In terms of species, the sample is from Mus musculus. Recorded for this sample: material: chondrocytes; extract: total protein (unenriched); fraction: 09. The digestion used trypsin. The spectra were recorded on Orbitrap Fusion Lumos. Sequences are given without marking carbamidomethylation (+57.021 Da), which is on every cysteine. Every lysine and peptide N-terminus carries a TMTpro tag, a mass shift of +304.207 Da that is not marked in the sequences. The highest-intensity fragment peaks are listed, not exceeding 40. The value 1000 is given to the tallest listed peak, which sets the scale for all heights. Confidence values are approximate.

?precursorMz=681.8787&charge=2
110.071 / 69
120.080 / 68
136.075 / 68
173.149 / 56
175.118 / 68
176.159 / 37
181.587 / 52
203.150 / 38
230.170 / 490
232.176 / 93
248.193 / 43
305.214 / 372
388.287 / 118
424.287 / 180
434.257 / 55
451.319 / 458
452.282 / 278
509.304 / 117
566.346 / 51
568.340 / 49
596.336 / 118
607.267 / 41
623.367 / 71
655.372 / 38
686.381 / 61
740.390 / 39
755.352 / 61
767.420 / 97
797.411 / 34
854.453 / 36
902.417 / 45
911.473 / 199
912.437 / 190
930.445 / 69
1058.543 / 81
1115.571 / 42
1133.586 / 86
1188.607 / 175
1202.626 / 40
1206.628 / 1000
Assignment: FGSSGGDK
Assignment confidence: 0.99
Other candidates: none
Modified residues: only the fixed ones; Intensity explained: 45%; Bonds covered: 6 of 7; Source protein: Collagen alpha-2(XI) chain (Col11a2, Q64739); Residues: 456-463; Taxon: Mus musculus; Neutral mass: 1361.743 Da
Assigned peaks: {"y1 +K": 451.32, "y2 +D": 566.35, "y3 +G": 623.37, "y5 +SG": 767.42, "y6 +S": 854.45, "y7 +G": 911.47, "b1 +F": 452.28, "b2 +G": 509.30, "b3 +S": 596.34, "b5 +SG": 740.39, "b6 +G": 797.41, "b7 +D": 912.44, "a1": 424.29, "a3": 568.34, "F immonium": 120.08, "whole tag": 305.21}